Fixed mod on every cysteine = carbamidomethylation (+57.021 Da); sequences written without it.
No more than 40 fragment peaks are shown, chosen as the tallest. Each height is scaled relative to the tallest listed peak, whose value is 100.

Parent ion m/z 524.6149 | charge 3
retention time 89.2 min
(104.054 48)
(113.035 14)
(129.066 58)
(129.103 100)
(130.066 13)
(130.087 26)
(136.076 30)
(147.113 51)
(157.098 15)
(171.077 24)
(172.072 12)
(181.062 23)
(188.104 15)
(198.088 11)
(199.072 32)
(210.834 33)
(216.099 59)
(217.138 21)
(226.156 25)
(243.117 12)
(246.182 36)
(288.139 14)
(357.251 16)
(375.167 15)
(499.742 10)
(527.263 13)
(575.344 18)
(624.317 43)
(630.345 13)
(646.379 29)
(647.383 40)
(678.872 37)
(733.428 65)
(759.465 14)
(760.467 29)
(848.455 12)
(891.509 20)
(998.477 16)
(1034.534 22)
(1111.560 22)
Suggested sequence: TNPPKWDPNYIVK
P(correct): 0.99
Competing matches: n/a
Calculated mass: 1570.8144 Da
Mass error: +5.4 ppm
Bonds covered: 7 of 12
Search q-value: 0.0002
Protein: 26-29kD-proteinase (CtsK1, Q9V3U6)
Taxon: Drosophila melanogaster
Measured neutral mass: 1570.823 Da
Specificity: one end was not made by the enzyme
Residues the ladder does not order: T1-N2, P4-K5, P8-I11
Matched peaks:
129.103: y1-H2O
733.428: y6
216.099: b2
147.113: y1
624.317: int(PPKWD)
678.872: y11++
246.182: y2
199.072: b2-NH3
136.076: immonium Y
130.087: y1-NH3
1034.534: y8
188.104: a2
375.167: int(PNY)
527.263: int(PKWD)
630.345: y10++
848.455: y7
198.088: b2-H2O

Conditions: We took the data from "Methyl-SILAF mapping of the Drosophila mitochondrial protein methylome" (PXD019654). The biological material was derived from Drosophila melanogaster. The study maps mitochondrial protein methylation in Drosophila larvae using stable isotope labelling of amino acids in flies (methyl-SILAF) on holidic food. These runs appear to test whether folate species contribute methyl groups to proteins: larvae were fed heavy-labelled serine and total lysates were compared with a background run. For digestion, trypsin was used. Fragmentation | HCD.